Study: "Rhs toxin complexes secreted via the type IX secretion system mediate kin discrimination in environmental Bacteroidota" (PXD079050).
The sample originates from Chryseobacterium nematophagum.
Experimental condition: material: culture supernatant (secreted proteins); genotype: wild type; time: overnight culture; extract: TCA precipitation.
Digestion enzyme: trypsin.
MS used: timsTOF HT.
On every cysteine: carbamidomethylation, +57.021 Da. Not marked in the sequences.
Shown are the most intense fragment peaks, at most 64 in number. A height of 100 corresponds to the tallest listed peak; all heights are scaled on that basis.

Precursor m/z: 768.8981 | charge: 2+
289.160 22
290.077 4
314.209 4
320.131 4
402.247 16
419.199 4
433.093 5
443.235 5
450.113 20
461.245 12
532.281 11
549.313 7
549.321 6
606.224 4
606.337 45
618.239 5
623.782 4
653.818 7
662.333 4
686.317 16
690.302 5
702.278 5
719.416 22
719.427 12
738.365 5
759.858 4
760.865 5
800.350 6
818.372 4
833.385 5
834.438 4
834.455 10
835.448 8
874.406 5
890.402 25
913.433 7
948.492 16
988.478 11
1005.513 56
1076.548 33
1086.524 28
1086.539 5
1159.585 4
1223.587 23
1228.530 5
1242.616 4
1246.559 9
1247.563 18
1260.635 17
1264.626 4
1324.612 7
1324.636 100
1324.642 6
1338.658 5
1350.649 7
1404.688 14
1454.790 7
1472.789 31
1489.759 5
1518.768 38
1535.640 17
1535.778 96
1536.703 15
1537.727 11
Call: LVTM(+15.99)AGNN(+0.98)LGFIGGR 0.95
Calculated mass: 1535.7766 Da
Error: +3.3 ppm
Cleavages seen: 11 of 14
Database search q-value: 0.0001
From protein: Uncharacterized protein (D1632_14965, A0A3M7LBG2)
Location: 130-144
Protein's organism: Chryseobacterium nematophagum
Peak assignments:
289.160 → y3
314.209 → b3
320.131 → int(TM(+15.99)A)
402.247 → y4
419.199 → int(VTM(+15.99)A)
443.235 → b4-H2O
461.245 → b4
532.281 → b5
549.313 → y5
606.337 → y6
653.818 → y13-H2O^2+
686.317 → b7-NH3
719.416 → y7
818.372 → b8
834.455 → y8
948.492 → y9
988.478 → b10
1005.513 → y10
1076.548 → y11
1159.585 → y12-CH4SO
1223.587 → y12
1260.635 → y13-CH4SO
1324.636 → y13